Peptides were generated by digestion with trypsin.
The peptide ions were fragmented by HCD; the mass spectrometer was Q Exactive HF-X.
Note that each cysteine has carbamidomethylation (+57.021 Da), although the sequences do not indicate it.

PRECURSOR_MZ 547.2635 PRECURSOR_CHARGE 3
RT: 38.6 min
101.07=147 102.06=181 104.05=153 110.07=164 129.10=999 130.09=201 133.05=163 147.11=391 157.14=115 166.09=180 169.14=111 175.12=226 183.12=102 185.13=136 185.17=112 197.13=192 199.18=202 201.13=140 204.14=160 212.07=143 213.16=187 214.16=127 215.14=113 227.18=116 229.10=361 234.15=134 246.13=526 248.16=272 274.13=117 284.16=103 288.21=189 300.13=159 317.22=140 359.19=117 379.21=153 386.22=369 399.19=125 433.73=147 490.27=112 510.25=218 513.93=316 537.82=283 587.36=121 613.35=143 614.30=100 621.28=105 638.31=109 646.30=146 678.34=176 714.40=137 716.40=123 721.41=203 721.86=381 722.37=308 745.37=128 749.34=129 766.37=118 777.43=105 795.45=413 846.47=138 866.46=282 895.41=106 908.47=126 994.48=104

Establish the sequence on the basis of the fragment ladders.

The precursor ion (m/z 547.2635, charge 3+) has a neutral mass of 1638.769 Da.

The y series goes from the C-terminus, and its starting value is water plus a proton (19.018):
y1 147.11: +128.09 = K
y2 248.16: +101.05 = T
y3 379.21: +131.05 = M
y4 510.25: +131.04 = M
y5 638.31: +128.06 = Q
y6 766.37: +128.06 = Q
y7 895.41: +129.04 = E
y8 994.48: +99.07 = V
Interval from the last y ion to the full peptide (MH+): 645.30 = residues left unassigned

b series read N-terminus first; origin at a proton (1.007):
b2 274.13: +273.12 = tentatively C(+57.02) + L/I, or S + W, order unknown
b(n) 646.30: +372.17 = possibly W + W
b(n) 745.37: +99.07 = V

Partial sequence: <gap 273.12><gap 372.17>VEQQMMTK.

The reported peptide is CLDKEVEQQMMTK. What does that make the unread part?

The gap of 273.12 is C[Carbamidomethyl]L, calculated 273.115.
The gap of 372.17 is DKE, calculated 372.164.
Whole peptide: calculated 1638.742 Da, measured 1638.769.

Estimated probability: 99%
Interpreted peaks:
mz,ion
101.07,Q immonium
102.06,E immonium
104.05,M immonium
129.10,y(1)-H2O
130.09,y(1)-NH3
133.05,a(1)
147.11,y(1)
246.13,a(2)
248.16,y(2)
274.13,b(2)
379.21,y(3)
510.25,y(4)
621.28,y(5)-NH3
638.31,y(5)
646.30,b(5)
745.37,b(6)
749.34,y(6)-NH3
766.37,y(6)
895.41,y(7)
994.48,y(8)